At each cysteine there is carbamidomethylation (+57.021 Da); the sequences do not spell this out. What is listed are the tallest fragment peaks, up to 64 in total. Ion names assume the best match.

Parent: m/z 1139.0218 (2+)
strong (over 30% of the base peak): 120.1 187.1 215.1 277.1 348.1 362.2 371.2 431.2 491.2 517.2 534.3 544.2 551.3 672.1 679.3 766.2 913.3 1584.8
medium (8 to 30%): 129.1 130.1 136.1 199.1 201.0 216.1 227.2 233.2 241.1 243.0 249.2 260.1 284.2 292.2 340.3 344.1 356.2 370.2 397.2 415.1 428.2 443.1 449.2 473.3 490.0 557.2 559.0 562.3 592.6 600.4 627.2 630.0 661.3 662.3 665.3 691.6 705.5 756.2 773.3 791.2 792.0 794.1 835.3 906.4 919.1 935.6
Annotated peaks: b2 215.1; immonium F 120.1; y6 766.2; y5 679.3; a2 187.1; b4 491.2; y7 913.3; y13 1584.8; b3 362.2; y3-NH3 371.2; a5 or y4-NH3 534.3; b5-H2O 544.2; y4 551.3; b3-H2O 344.1; b4-H2O 473.3; y3-H2O 370.2; y2 260.1; b5 562.3; immonium Y 136.1; a6 665.3; y5-NH3 662.3; y1-NH3 130.1; y5-H2O 661.3; y1-H2O 129.1
Proposed peptides:
#1 TLFEAMPEESNDFSQYQLK	0.99
Mods: none
Chemical formula: C101H149N23O35S
Intensity explained: 48%
Bond coverage: 10 of 18
Order taken from the database: T1-L2, P7-D12, Y16-Q17, L18-K19

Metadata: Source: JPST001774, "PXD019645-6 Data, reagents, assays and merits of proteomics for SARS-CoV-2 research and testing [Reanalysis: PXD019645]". Digestion: trypsin. Which instrument? Orbitrap Fusion Lumos. The fragment scans are low resolution (about ±0.5 m/z).